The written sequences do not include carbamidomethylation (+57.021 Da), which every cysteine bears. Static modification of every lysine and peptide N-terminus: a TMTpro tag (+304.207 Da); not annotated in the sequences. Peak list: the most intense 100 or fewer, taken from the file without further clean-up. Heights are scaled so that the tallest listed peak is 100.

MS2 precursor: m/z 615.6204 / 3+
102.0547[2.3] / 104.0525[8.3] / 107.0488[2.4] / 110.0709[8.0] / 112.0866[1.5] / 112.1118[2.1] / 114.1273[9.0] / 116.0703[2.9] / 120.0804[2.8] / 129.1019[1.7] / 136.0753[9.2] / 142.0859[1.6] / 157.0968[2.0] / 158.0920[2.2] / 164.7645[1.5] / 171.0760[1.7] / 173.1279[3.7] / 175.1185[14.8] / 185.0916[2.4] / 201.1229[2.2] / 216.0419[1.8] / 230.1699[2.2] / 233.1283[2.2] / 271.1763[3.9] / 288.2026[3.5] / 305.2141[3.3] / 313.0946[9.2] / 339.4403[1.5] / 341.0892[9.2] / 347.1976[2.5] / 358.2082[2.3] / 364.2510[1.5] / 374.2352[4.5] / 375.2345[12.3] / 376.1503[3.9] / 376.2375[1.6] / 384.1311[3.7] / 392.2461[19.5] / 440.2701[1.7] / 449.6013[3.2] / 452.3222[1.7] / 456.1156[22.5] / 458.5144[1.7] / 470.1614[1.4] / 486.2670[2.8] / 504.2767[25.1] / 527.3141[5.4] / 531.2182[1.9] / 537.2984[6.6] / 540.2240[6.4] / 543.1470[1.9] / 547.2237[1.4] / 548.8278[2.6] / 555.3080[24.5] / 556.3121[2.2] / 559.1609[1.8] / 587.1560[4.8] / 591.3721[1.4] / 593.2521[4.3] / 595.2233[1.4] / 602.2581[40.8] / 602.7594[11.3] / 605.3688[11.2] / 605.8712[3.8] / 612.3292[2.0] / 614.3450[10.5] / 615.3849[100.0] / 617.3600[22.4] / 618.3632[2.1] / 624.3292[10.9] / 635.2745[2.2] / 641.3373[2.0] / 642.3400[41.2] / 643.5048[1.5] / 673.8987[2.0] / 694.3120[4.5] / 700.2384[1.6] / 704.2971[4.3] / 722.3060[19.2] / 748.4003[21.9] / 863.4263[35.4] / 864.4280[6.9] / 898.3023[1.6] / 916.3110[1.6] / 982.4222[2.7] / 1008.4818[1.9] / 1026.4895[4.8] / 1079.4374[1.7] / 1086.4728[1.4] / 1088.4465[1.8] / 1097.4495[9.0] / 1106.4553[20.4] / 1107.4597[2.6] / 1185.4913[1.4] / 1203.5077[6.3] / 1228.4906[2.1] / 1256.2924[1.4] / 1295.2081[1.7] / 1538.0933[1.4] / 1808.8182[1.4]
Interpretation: SYSPY(+79.97)DMLESIR (0.99)
Modified residues: phosphorylation on Y5; Monoisotopic mass: 1843.8388 Da; Error: +0.3 ppm; Backbone bonds with an ion: 11 of 11; Observed mass: 1843.839 Da
Assignments: imm(E) 102.0547 | imm(M) 104.0525 | imm(R-NH3) 112.0866 | imm(Y) 136.0753 | int(SP-CO) 157.0968 | y1-NH3 158.0920 | int(SI-CO) 173.1279 | y1 175.1185 | int(SP) 185.0916 | int(SI) 201.1229 | imm(Y(ph)) 216.0419 | y2-NH3 271.1763 | y2 288.2026 | tag ion 305.2141 | int(PY(+79.97)-CO) 313.0946 | int(PY(+79.97)) 341.0892 | y3-NH3 358.2082 | a1 364.2510 | y3 375.2345 | y3 isotope 376.2375 | b1 392.2461 | int(PY(+79.97)D) 456.1156 | y4-H2O 486.2670 | y4 504.2767 | a2 527.3141 | b2-H2O 537.2984 | int(SPY(+79.97)D) 543.1470 | b2 555.3080 | b2 isotope 556.3121 | int(PY(+79.97)DM) 587.1560 | y9-H2O 2+ 593.2521 | y9 2+ 602.2581 | y9 2+ isotope 602.7594 | y5 617.3600 | y5 isotope 618.3632 | b3-H2O 624.3292 | b3 642.3400 | int(PY(+79.97)DML) 700.2384 | y6 748.4003 | y7 863.4263 | y7 isotope 864.4280 | b5 982.4222 | b6-H2O 1079.4374 | y8-H2O 1088.4465 | b6 1097.4495 | y8 1106.4553 | y8 isotope 1107.4597 | y9-H2O 1185.4913 | y9 1203.5077 | b7 1228.4906

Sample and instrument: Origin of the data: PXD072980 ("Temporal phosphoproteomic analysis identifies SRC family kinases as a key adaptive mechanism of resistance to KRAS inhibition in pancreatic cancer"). Sample from Homo sapiens. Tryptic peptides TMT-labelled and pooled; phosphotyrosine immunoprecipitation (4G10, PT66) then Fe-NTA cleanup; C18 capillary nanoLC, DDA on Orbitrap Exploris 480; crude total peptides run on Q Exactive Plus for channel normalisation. Sample conditions: strain: Panc 04.03; material: pancreatic cancer cells. The enzyme used for digestion was trypsin. Spectra were recorded on Orbitrap Exploris 480 using HCD fragmentation.